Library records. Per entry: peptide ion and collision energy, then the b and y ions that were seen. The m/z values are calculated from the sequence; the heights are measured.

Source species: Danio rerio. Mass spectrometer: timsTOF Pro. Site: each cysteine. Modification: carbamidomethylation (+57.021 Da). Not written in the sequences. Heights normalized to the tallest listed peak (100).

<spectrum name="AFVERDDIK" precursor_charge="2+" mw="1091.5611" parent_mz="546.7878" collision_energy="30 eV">
<mzs>219.11 260.20 318.18 375.22 447.22 490.25 603.32 646.35 718.35 775.39 833.38 874.46 946.46 1021.53</mzs>
<intensities>17 30 4 9 3 14 12 18 23 33 100 22 14 5</intensities>
<annotation>"b2" "y2" "b3" "y3" "b4" "y4" "b5" "y5" "b6" "y6" "b7" "y7" "b8" "y8"</annotation>
</spectrum>

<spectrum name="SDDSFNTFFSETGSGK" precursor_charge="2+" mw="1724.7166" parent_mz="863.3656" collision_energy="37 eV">
<mzs>203.07 291.17 318.09 348.19 405.13 449.24 552.19 578.28 665.31 666.24 767.28 812.38 914.35 959.45 1060.49 1061.42 1174.54 1321.61</mzs>
<intensities>8 20 91 72 100 41 20 20 37 13 15 32 16 35 17 13 6 14</intensities>
<annotation>"b2" "y3" "b3" "y4" "b4" "y5" "b5" "y6" "y7" "b6" "b7" "y8" "b8" "y9" "y10" "b9" "y11" "y12"</annotation>
</spectrum>

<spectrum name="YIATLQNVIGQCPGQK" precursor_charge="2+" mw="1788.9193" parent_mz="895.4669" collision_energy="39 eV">
<mzs>277.15 332.19 348.19 429.25 449.24 562.32 589.28 690.38 717.33 774.36 804.43 887.44 903.49 986.51 1016.58 1100.55 1228.61 1361.69 1442.74</mzs>
<intensities>26 19 17 57 22 5 40 11 24 100 14 67 19 10 29 24 5 19 6</intensities>
<annotation>"b2" "y3" "b3" "y4" "b4" "b5" "y5" "b6" "y6" "y7" "b7" "y8" "b8" "y9" "b9" "y10" "y11" "b12" "y13"</annotation>
</spectrum>

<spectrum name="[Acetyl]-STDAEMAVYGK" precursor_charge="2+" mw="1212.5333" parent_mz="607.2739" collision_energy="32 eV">
<mzs>204.13 231.10 346.12 367.20 417.16 466.27 537.30 546.20 668.34 677.24 748.28 797.39 847.35 868.42 983.45 1084.50</mzs>
<intensities>34 31 89 100 28 51 15 45 38 14 14 9 22 22 41 24</intensities>
<annotation>"y2" "b2" "b3" "y3" "b4" "y4" "y5" "b5" "y6" "b6" "b7" "y7" "b8" "y8" "y9" "y10"</annotation>
</spectrum>

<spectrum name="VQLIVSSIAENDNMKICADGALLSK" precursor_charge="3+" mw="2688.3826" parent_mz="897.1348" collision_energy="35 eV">
<mzs>228.13 234.14 341.22 347.23 454.30 460.31 467.74 553.37 588.33 588.37 640.40 653.85 703.40 710.87 727.43 774.44 821.93 825.40 840.52 878.47 889.92 911.56 925.44 934.47 981.98 994.00 1025.50 1040.60 1047.55 1069.02 1118.55 1172.09 1175.09 1175.65 1231.64</mzs>
<intensities>5 22 23 17 65 12 19 47 28 11 40 10 13 17 33 12 11 22 17 27 15 12 44 19 21 7 43 21 10 100 55 9 22 4 52</intensities>
<annotation>"b2" "y2" "b3" "y3" "b4" "y4" "y9^2" "b5" "y11^2" "y6" "b6" "y12^2" "y7" "y13^2" "b7" "y8" "b15^2" "y15^2" "b8" "b16^2" "y16^2" "b9" "y17^2" "y9" "y18^2" "b18^2" "y19^2" "b10" "y10" "y20^2" "y21^2" "b22^2" "y22^2" "y11" "y23^2"</annotation>
</spectrum>

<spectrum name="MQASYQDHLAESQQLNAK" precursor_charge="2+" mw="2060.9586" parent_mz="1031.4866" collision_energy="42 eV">
<mzs>331.14 332.19 445.28 573.34 581.24 701.39 709.30 788.43 824.32 917.47 961.38 988.51 1101.59 1145.50 1274.55 1353.68</mzs>
<intensities>14 61 100 16 67 39 86 20 31 69 45 97 33 19 56 30</intensities>
<annotation>"b3" "y3" "y4" "y5" "b5" "y6" "b6" "y7" "b7" "y8" "b8" "y9" "y10" "b10" "b11" "y12"</annotation>
</spectrum>

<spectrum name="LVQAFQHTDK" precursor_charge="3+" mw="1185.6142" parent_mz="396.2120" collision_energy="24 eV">
<mzs>262.14 363.19 388.19 500.25 559.32 628.30 775.37 846.41 974.47</mzs>
<intensities>69 100 17 88 90 50 65 40 79</intensities>
<annotation>"y2" "y3" "y6^2" "y4" "b5" "y5" "y6" "y7" "y8"</annotation>
</spectrum>